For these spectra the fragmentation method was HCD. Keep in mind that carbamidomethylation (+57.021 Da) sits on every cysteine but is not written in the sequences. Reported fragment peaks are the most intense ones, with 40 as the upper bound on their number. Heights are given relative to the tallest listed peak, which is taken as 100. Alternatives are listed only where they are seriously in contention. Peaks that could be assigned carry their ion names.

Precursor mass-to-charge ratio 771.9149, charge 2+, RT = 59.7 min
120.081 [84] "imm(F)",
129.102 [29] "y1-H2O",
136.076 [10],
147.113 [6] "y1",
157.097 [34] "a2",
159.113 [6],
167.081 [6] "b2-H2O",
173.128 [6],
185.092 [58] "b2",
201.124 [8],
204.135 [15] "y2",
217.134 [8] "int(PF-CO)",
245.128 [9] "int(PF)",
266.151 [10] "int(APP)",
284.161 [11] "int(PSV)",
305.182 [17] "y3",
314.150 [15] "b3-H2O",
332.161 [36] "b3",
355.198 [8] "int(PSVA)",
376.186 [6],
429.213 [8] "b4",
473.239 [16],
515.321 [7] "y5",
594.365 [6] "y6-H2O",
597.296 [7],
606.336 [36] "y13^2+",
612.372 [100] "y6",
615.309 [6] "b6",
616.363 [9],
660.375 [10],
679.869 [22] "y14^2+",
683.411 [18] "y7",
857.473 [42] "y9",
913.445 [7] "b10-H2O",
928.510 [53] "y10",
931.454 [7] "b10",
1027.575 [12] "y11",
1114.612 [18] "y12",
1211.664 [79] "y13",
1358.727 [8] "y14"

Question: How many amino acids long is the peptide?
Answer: The peptide has 16 residues.

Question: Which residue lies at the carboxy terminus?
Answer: Residue: lysine (K).

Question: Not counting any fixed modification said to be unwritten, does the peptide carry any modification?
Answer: No reportable modification.

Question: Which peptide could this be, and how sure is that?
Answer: SPFPSVASSAPPLTGK, probability 99%

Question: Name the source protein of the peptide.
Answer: POZ-, AT hook-, and zinc finger-containing protein 1 (PATZ1, Q9HBE1), residues 249 to 264.

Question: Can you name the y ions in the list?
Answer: y1, y2, y3, y5, y6, y7, y9, y10, y11, y12, y13 and y14.

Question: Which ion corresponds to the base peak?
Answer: For m/z 612.372, the assignment is y6: the last 6 residues (PPLTGK), charge 1+.

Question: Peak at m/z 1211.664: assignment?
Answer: m/z 1211.664 is assigned as y13, that is, the last 13 residues (PSVASSAPPLTGK), charge 1+.